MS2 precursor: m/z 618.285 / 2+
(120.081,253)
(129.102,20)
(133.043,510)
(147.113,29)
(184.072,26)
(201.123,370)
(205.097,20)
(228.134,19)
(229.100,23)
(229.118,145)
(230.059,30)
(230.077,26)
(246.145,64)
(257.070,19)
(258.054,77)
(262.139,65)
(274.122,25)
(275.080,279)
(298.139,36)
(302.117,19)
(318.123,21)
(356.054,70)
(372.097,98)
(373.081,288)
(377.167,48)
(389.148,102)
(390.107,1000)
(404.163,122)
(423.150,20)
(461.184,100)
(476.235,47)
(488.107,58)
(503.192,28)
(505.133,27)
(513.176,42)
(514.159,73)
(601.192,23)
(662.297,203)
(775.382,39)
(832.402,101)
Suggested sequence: C[Pyro-carbamidomethyl]LFGLGEVDDK, 70% or something else, 30%
Peaks accounted for:
147.113  y1
262.139  y2
377.167  y3
476.235  y4
662.297  y6
775.382  y7
832.402  y8
404.163  b3
461.184  b4
129.102  y1-H2O
229.100  a2
228.134  int(GLG)
120.081  Imm-F

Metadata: The biological material was derived from Homo sapiens. Tissue homogenized, TCA precipitated, reduced/alkylated, Lys-C/trypsin in-solution digest, C18 SepPak desalting, high-pH reversed-phase prefractionation into 12 fractions; nano-LC C18 1 h gradient, Q Exactive HF, positive ESI, data-dependent Top12 HCD. Sample conditions: material: right atrium biopsy; clinical group: mitral valve regurgitation; fraction: 9. Protease for the digest: trypsin. Tandem mass spectra were obtained by HCD.